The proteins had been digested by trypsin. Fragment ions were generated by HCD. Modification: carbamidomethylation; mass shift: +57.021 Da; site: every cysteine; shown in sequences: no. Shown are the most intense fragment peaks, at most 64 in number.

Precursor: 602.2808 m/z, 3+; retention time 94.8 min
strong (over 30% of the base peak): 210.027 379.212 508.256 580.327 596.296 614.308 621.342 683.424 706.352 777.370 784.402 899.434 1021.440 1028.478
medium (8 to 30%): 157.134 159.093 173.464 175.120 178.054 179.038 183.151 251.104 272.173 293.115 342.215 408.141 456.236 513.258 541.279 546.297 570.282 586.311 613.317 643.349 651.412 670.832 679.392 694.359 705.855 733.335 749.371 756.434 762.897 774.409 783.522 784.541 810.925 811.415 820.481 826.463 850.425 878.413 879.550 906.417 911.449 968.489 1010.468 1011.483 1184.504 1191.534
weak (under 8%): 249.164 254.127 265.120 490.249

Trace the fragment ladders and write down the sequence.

The precursor sits at m/z 602.2808 with charge 3+, so the neutral mass is 1803.821 Da.

y ladder as read from the C-terminus, with water plus a proton (19.018) as the base:
y1 175.120: +156.102 = R
y3 379.212: +204.092 = possibly F + G
y4 508.256: +129.044 = E
y5 621.342: +113.086 = L/I
y6 784.402: +163.060 = Y
y7 899.434: +115.032 = D
y8 1028.478: +129.044 = E
y9 1191.534: +163.056 = Y
Mass difference, last y ion to MH+: 613.29 = an open gap

Starting from a proton (1.007), the b series reads from the N-terminus:
b ion 456.236: +455.229 = an open gap
b ion 513.258: +57.022 = G
b ion 614.308: +101.050 = T
b ion 777.370: +163.062 = Y
b ion 906.417: +129.047 = E
b ion 1021.440: +115.023 = D
b ion 1184.504: +163.064 = Y

So far the sequence reads [gap 455.229]GTYEDYLE[gap 204.092]R, with masses in place of the unread parts. L stands for leucine or isoleucine, which have the same mass.

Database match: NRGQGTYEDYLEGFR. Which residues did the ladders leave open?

455.229 Da is NRGQ, whose residues add up to 455.224.
204.092 Da is GF, whose residues add up to 204.090.
Its calculated mass is 1803.818 Da, and the precursor gives 1803.821.

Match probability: 0.99
Identified fragments:
* 621.342 = y5
* 508.256 = y4
* 1021.440 = b9
* 899.434 = y7
* 379.212 = y3
* 614.308 = b6
* 784.402 = y6
* 777.370 = b7
* 1028.478 = y8
* 596.296 = b6-H2O
* 1184.504 = b10
* 175.120 = y1
* 749.371 = a7
* 456.236 = b4
* 513.258 = b5
* 1010.468 = y8-H2O
* 906.417 = b8
* 878.413 = a8
* 408.141 = internal YED
* 586.311 = a6
* 1191.534 = y9
* 293.115 = internal YE
* 733.335 = b13-H2O++
* 490.249 = y4-H2O
* 265.120 = internal TY
* 254.127 = b2-NH3